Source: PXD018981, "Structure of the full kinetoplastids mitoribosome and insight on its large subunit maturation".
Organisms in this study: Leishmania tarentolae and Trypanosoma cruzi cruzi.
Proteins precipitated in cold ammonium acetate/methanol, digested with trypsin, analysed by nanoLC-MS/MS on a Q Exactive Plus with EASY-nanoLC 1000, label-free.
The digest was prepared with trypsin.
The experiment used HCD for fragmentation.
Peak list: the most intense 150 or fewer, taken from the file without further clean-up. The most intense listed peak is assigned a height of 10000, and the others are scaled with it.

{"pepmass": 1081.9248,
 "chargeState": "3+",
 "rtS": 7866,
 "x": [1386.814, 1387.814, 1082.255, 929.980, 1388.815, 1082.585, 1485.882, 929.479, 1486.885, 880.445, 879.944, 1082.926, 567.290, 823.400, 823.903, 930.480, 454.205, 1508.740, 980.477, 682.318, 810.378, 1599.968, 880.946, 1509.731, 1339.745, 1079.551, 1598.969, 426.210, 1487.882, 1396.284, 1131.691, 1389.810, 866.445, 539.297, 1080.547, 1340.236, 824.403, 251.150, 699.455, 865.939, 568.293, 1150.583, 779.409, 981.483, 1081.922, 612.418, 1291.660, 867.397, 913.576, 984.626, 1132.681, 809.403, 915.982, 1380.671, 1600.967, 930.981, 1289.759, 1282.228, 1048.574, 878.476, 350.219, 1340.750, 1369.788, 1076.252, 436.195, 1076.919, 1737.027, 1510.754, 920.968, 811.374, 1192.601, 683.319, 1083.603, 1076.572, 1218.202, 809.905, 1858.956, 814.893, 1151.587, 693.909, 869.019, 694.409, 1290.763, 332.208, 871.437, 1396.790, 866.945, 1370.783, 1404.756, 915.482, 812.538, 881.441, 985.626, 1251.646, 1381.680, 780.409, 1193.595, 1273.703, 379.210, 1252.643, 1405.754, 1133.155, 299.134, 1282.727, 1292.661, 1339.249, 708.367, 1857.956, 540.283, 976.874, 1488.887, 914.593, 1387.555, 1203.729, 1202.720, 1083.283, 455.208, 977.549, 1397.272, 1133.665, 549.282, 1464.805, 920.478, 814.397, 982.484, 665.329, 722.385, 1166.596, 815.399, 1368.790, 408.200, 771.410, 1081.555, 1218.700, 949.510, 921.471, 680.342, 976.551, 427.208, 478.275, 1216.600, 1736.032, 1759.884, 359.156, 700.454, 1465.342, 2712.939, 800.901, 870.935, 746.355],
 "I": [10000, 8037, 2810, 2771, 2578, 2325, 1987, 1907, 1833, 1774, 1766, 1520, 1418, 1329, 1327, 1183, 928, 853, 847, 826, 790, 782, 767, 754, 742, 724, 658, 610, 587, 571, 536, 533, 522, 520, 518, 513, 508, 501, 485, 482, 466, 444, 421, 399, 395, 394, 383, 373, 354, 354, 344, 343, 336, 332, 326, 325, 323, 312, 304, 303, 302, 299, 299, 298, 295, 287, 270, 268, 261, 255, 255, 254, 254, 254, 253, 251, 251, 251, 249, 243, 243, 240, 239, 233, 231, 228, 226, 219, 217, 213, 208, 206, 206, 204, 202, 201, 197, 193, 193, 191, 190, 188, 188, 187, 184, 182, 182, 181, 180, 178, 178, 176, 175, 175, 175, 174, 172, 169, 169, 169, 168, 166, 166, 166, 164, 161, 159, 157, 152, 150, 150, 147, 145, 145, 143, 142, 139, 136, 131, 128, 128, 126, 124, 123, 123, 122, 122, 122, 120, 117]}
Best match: GASTHLDQGIVATEQHLVPSAFATLSPIVKR - confident, 99%
Calculated mass: 3242.7412 Da; Explained intensity: 75%; Cleavages seen: 22 of 30; From protein: Uncharacterized protein (LtaPh_2706400, A0A640KK59); Location: 349-379; Taxon: Leishmania tarentolae
Fragment ions: 251.150 (int. HL) | 299.134 (b4-H2O) | 350.219 (int. HLV) | 359.156 (int. TEQ) | 379.210 (int. QHL) | 426.210 (a5) | 436.195 (b5-H2O) | 454.205 (b5) | 455.208 (b5 13C) | 478.275 (int. QHLV) | 539.297 (a6) | 540.283 (b11(2+)) | 549.282 (b6-H2O) | 567.290 (b6) | 568.293 (b6 13C) | 612.418 (y5) | 682.318 (b7) | 683.319 (b7 13C) | 693.909 (y13(2+)) | 694.409 (y13(2+) 13C) | 699.455 (y6) | 700.454 (y6 13C) | 746.355 (b15-NH3(2+)) | 810.378 (b8) | 812.538 (y7) | 814.397 (b16-H2O(2+)) | 814.893 (b16-NH3(2+)) | 815.399 (b16-NH3(2+) 13C) | 823.400 (b16(2+)) | 823.903 (b16(2+) 13C) | 824.403 (b16(2+) 13C2) | 867.397 (b9) | 870.935 (b17-H2O(2+)) | 871.437 (b17-NH3(2+)) | 879.944 (b17(2+)) | 880.445 (b17(2+) 13C) | 880.946 (b17(2+) 13C2) | 881.441 (b17(2+) 13C3) | 913.576 (y8) | 920.478 (b18-H2O(2+)) | 920.968 (b18-NH3(2+)) | 921.471 (b18-NH3(2+) 13C) | 929.479 (b18(2+)) | 929.980 (b18(2+) 13C) | 930.480 (b18(2+) 13C2) | 930.981 (b18(2+) 13C3) | 980.477 (b10) | 981.483 (b10 13C) | 982.484 (b10 13C2) | 984.626 (y9) | 985.626 (y9 13C) | 1076.252 (p-NH3(3+)) | 1079.551 (b11) | 1080.547 (b11 13C) | 1081.555 (b11 13C2) | 1081.922 (p(3+)) | 1131.691 (y10) | 1150.583 (b12) | 1151.587 (b12 13C) | 1202.720 (y11) | 1203.729 (y11 13C) | 1216.600 (b24(2+)) | 1251.646 (b13) | 1252.643 (b13 13C) | 1289.759 (y12) | 1290.763 (y12 13C) | 1339.249 (y25(2+)) | 1368.790 (y13-H2O) | 1369.788 (y13-NH3) | 1370.783 (y13-NH3 13C) | 1380.671 (b14) | 1381.680 (b14 13C) | 1386.814 (y13) | 1387.814 (y13 13C) | 1388.815 (y13 13C2) | 1389.810 (y13 13C3) | 1485.882 (y14) | 1486.885 (y14 13C) | 1487.882 (y14 13C2) | 1488.887 (y14 13C3) | 1508.740 (b15) | 1509.731 (b15 13C) | 1598.969 (y15) | 1599.968 (y15 13C) | 1600.967 (y15 13C2) | 1736.032 (y16) | 1857.956 (b18) | 1858.956 (b18 13C)